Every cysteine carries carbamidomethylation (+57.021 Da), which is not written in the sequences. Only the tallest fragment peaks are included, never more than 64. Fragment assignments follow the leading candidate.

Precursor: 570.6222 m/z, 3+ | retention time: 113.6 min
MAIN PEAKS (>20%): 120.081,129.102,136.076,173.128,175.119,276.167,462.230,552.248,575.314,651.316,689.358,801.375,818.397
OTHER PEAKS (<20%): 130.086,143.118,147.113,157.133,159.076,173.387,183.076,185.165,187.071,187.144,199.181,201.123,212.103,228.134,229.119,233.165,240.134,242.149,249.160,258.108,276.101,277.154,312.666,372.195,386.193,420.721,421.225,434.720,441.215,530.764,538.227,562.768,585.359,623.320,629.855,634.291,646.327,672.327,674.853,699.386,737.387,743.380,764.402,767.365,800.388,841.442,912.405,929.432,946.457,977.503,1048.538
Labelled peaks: 462.230 (y4); 136.076 (immonium Y); 651.316 (b5); 276.167 (y2); 818.397 (y7); 689.358 (y6); 575.314 (y5); 175.119 (y1); 801.375 (y7-NH3); 552.248 (b4); 946.457 (y8); 249.160 (a2); 276.101 (internal M[Oxidation]Q); 228.134 (internal QV); 242.149 (internal LQ); 764.402 (b6); 672.327 (y6-NH3); 929.432 (y8-NH3); 800.388 (y7-H2O); 187.071 (internal GE); 623.320 (a5); 634.291 (b5-NH3); 258.108 (internal QE); 159.076 (internal GE-CO); 277.154 (b2)
Candidate: YLM[Oxidation]QVLQENLGETR
Conf.: 0.99
Monoisotopic mass: 1708.8454 Da; Matched intensity: 56%; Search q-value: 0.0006; Observed mass: 1708.845 Da

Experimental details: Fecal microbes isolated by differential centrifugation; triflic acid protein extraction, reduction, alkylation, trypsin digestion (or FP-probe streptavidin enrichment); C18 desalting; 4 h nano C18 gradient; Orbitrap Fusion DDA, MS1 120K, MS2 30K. Sample details: organism: human gut microbiota; material: fecal microbes (stool). Digested with trypsin. Acquisition details: instrument Orbitrap Fusion, fragmentation HCD.